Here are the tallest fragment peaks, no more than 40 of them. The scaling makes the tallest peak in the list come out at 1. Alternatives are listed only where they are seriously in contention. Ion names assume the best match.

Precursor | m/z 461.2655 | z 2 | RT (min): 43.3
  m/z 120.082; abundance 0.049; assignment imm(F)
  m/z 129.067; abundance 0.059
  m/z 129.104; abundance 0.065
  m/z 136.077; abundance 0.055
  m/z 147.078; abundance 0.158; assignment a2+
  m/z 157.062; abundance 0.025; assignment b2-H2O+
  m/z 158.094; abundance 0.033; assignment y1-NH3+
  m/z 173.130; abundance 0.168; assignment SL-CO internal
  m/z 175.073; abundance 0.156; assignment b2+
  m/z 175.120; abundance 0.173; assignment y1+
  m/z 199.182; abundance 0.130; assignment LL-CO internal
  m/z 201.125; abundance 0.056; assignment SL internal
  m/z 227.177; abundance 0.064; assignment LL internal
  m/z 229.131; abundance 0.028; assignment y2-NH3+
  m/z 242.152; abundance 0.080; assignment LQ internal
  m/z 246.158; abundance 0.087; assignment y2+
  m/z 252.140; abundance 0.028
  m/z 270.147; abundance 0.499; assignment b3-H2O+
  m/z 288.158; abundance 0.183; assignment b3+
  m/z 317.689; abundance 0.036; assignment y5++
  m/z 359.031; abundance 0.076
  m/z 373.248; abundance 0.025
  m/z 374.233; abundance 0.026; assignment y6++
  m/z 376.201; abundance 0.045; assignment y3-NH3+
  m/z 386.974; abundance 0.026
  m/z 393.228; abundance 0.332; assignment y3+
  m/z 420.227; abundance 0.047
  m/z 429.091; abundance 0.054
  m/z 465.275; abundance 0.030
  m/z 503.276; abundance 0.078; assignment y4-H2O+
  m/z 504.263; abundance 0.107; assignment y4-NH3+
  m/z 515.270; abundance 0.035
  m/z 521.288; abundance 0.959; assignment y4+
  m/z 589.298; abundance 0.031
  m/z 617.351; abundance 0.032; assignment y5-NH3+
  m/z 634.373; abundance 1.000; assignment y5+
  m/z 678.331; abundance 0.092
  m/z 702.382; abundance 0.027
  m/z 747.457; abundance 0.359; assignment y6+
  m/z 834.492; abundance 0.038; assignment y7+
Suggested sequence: SSLLQFAR [firm, 99%]
Mods: none | Theoretical neutral mass: 920.5080 Da | Precursor error: +9.2 ppm | Bonds covered: 7 of 7 | Protein match: ATP-dependent RNA helicase SUPV3L1, mitochondrial (SUPV3L1, Q8IYB8) | Position in protein: 588-595 | Species: Homo sapiens | Measured neutral mass: 920.516 Da

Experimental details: Sample species: Homo sapiens. For these spectra the fragmentation method was HCD.